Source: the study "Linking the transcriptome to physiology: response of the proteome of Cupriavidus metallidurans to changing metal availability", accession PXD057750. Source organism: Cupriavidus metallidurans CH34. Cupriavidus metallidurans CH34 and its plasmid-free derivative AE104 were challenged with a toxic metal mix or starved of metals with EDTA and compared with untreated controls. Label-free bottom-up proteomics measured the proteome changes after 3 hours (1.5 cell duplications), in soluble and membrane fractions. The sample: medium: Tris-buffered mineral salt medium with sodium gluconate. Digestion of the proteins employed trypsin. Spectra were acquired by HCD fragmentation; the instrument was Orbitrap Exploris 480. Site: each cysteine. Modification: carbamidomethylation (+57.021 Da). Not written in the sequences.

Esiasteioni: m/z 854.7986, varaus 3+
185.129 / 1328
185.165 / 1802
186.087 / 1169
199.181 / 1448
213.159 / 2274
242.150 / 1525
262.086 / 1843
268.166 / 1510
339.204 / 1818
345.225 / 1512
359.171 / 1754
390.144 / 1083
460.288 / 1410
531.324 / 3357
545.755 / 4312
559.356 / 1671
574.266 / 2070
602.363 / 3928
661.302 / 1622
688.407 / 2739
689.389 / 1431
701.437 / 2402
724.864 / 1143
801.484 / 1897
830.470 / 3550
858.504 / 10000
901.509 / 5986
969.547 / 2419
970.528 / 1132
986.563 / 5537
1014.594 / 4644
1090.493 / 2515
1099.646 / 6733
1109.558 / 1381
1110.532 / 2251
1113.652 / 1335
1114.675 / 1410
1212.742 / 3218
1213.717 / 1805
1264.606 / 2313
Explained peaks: 345.225 = y3 +GLR | 559.356 = y5 +TL | 688.407 = y6 +E | 801.484 = y7 +I | 858.504 = y8 +G | 986.563 = y9 +Q | 1099.646 = y10 +L | 1212.742 = y11 +I | 262.086 = b2 +NM(ox) | 390.144 = b4 +GA | 574.266 = b6 +AL | 661.302 = b7 +S | 1090.493 = b11 | 969.547 = y9-NH3 | 185.129 = int(AL) | 186.087 = int(NA) | 242.150 = int(LQ) | 359.171 = int(PFN)
Suggested sequence: NM(ox)GAALSPFNAFLILQGIETLGLR
Confidence: secure
Mods: oxidation on M2
Formula: C116H188N30O33S
Theoretical neutral mass: 2561.3676 Da
Intensity explained: 49%
Cleavages seen: 13 of 23
Protein: O-acetylhomoserine/O-acetylserine sulfhydrylase (metY, Q1LEF8)
Residues: 271-294
Taxon: Cupriavidus metallidurans
Measured neutral mass: 2561.374 Da
Stretches of unproven order: N1-M2, G3-A4, A5-L6, P8-A11, F12-L13, T20-L21, G22-R24